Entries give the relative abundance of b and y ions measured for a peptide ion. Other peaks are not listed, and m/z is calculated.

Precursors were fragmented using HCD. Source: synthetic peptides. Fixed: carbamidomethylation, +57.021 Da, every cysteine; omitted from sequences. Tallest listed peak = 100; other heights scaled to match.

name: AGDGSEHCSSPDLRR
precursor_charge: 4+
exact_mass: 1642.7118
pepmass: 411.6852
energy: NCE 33
mz: [222.656, 495.743, 564.272, 175.119, 467.549, 700.820, 129.066, 376.517, 415.728, 505.892, 628.794, 444.304, 524.899, 672.310, 328.696, 448.542, 372.212, 244.093, 419.532]
RelativeIntensity: [100, 32, 24, 17, 16, 12, 11, 11, 9, 9, 8, 6, 6, 6, 5, 4, 3, 2, 2]
assignment: ["y3 2+", "y8 2+", "y9 2+", "y1", "y12 3+", "y12 2+", "b2", "y9 3+", "y7 2+", "y13 3+", "y10 2+", "y3", "y14 3+", "y11 2+", "y5 2+", "y11 3+", "y6 2+", "b3", "y10 3+"]

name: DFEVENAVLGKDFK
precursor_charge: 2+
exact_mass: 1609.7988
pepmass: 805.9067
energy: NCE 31
mz: [392.145, 263.103, 1120.600, 594.325, 294.181, 707.409, 991.557, 1219.668, 491.214, 409.208, 877.514, 147.113, 610.338, 805.336, 1317.632, 674.859, 537.303, 1348.711, 748.393, 620.256, 904.405, 560.803, 734.299, 496.282, 1464.701, 601.806]
RelativeIntensity: [100, 77, 51, 47, 42, 41, 36, 24, 19, 18, 18, 14, 14, 12, 10, 9, 8, 8, 6, 5, 5, 4, 3, 2, 2, 1]
assignment: ["b3", "b2", "y10", "y5", "y2", "y6", "y9", "y11", "b4", "y3", "y8", "y1", "y11 2+", "b7", "b12", "y12 2+", "y4", "y12", "y13 2+", "b5", "b8", "y10 2+", "b6", "y9 2+", "b13", "b11 2+"]

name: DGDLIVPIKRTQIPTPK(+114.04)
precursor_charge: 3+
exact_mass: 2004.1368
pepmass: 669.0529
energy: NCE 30
mz: [358.208, 288.083, 401.167, 824.475, 696.920, 746.454, 514.251, 802.996, 261.156, 556.309, 613.319, 173.056, 669.393, 725.425, 859.538, 773.951, 873.001, 1392.832, 917.051]
RelativeIntensity: [100, 66, 49, 42, 34, 31, 28, 21, 15, 13, 12, 11, 10, 10, 8, 3, 3, 3, 2]
assignment: ["y2", "b3", "b4", "b15 2+", "y11 2+", "y12 2+", "b5", "y13 2+", "y1", "y4", "b6", "b2", "y5", "b13 2+", "y14 2+", "b14 2+", "b16 2+", "y11", "y15 2+"]

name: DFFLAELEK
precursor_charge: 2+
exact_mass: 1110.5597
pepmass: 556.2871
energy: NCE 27
mz: [849.472, 702.403, 589.319, 263.103, 410.171, 425.239, 518.282, 389.239, 276.155, 147.113, 523.255, 498.774, 594.292]
RelativeIntensity: [100, 67, 62, 60, 26, 11, 10, 7, 5, 4, 3, 1, 1]
assignment: ["y7", "y6", "y5", "b2", "b3", "y7 2+", "y4", "y3", "y2", "y1", "b4", "y8 2+", "b5"]

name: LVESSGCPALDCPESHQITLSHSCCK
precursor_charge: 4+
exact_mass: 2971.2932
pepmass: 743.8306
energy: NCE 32
mz: [1120.498, 213.160, 747.335, 922.398, 842.383, 979.911, 1036.453, 992.429, 778.297, 554.206, 1071.972, 691.265, 1105.513, 729.335, 891.381, 342.202, 733.319, 615.268, 467.174, 685.819, 307.143, 800.678, 1457.662, 147.113, 901.408, 1683.758, 429.234, 1200.514, 1229.024, 617.289, 934.401, 1370.630, 793.856, 1014.492]
RelativeIntensity: [100, 61, 58, 50, 47, 43, 33, 25, 24, 22, 18, 15, 14, 13, 12, 11, 10, 9, 8, 8, 7, 6, 6, 5, 5, 5, 4, 4, 4, 3, 3, 3, 2, 2]
assignment: ["y19 2+", "b2", "y19 3+", "y15 2+", "y14 2+", "y16 2+", "y17 2+", "y8", "y6", "y4", "y18 2+", "y5", "y9", "y12 2+", "y7", "b3", "b7", "y15 3+", "y3", "y11 2+", "y2", "y20 3+", "y12", "y1", "b9", "y14", "b4", "y20 2+", "y21 2+", "y10 2+", "b17 2+", "y11", "y13 2+", "b10"]

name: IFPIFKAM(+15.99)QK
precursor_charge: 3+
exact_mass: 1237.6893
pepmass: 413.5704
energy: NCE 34
mz: [768.407, 147.113, 489.776, 493.244, 621.339, 817.497, 358.213, 384.707, 881.491, 261.160, 422.207, 441.249, 275.171, 311.173, 409.252]
RelativeIntensity: [100, 60, 50, 48, 41, 29, 26, 23, 23, 22, 17, 17, 9, 8, 7]
assignment: ["y6", "y1", "y8 2+", "y4", "y5", "b7", "b3", "y6 2+", "y7", "b2", "y3", "y7 2+", "y2", "y5 2+", "b7 2+"]

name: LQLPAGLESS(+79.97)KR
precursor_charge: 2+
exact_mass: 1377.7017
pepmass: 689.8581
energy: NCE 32
mz: [242.150, 1024.482, 512.745, 355.234, 303.214, 569.287, 175.119, 856.392, 1137.566, 909.504, 428.700, 452.287, 557.244, 686.287, 799.371, 580.345]
RelativeIntensity: [100, 46, 24, 17, 10, 10, 8, 8, 8, 3, 2, 2, 2, 2, 2, 1]
assignment: ["b2", "y9", "y9 2+", "b3", "y2", "y10 2+", "y1", "y7", "y10", "b9", "y7 2+", "b4", "y4", "y5", "y6", "b6"]

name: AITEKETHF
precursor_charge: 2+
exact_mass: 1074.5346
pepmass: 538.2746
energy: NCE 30
mz: [891.421, 446.214, 185.128, 661.330, 790.373, 303.145, 455.735, 502.756, 404.193, 533.235, 286.176, 773.404, 166.086, 672.356, 910.463, 331.169, 395.690, 415.219, 1004.505]
RelativeIntensity: [100, 73, 34, 26, 21, 18, 18, 18, 15, 13, 9, 9, 6, 5, 5, 3, 2, 2, 2]
assignment: ["y7", "y7 2+", "b2", "y5", "y6", "y2", "b8 2+", "y8 2+", "y3", "y4", "b3", "b7", "y1", "b6", "b8", "y5 2+", "y6 2+", "b4", "y8"]

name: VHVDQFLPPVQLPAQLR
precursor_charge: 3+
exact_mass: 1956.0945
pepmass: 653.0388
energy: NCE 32
mz: [559.838, 839.441, 584.352, 726.357, 825.494, 1021.615, 1118.668, 697.436, 468.751, 292.679, 175.119, 511.311, 811.457, 924.562, 579.289, 487.299, 1132.615, 237.135, 420.224, 1260.674, 451.230, 517.277, 936.494]
RelativeIntensity: [100, 64, 57, 27, 27, 26, 24, 16, 10, 9, 8, 8, 8, 8, 7, 5, 5, 4, 4, 3, 1, 1, 1]
assignment: ["y10 2+", "b7", "y5", "b6", "y7", "y9", "y10", "y6", "b8 2+", "y5 2+", "y1", "y9 2+", "y14 2+", "y8", "b5", "y4", "b10", "b2", "b7 2+", "b11", "b4", "b9 2+", "b8"]

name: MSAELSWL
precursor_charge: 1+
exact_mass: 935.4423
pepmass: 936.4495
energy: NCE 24
mz: [619.276, 805.355, 532.244, 419.159, 518.297, 318.181, 405.213, 647.340, 718.377, 290.117]
RelativeIntensity: [100, 88, 85, 47, 24, 17, 16, 10, 6, 3]
assignment: ["b6", "b7", "b5", "b4", "y4", "y2", "y3", "y5", "y6", "b3"]

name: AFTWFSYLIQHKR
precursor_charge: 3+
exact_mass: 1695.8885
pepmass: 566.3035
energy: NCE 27
mz: [739.899, 596.335, 689.375, 522.801, 219.113, 568.331, 175.119, 320.160, 1044.595, 681.415, 479.285, 794.500, 813.433, 957.563, 1191.663, 440.273, 303.214, 341.211, 397.753]
RelativeIntensity: [100, 62, 41, 20, 18, 9, 7, 7, 6, 5, 4, 4, 4, 4, 4, 2, 1, 1, 1]
assignment: ["y11 2+", "y9 2+", "y10 2+", "y8 2+", "b2", "y4", "y1", "b3", "y8", "y5", "y7 2+", "y6", "y12 2+", "y7", "y9", "y3", "y2", "y5 2+", "y6 2+"]

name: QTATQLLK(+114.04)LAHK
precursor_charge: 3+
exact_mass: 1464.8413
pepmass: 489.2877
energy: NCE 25
mz: [618.875, 583.356, 532.832, 710.431, 468.803, 468.293, 669.399, 412.261, 355.719, 823.515, 147.113, 355.209, 230.114, 284.172, 660.375, 936.599, 530.257, 643.341, 301.151, 402.198, 756.425, 234.650]
RelativeIntensity: [100, 83, 44, 41, 38, 32, 27, 26, 22, 20, 18, 16, 15, 14, 12, 8, 5, 5, 3, 3, 3, 1]
assignment: ["y10 2+", "y9 2+", "y8 2+", "y5", "y7 2+", "y4", "y11 2+", "y6 2+", "y5 2+", "y6", "y1", "y3", "b2", "y2", "b11 2+", "y7", "b5", "b6", "b3", "b4", "b7", "y4 2+"]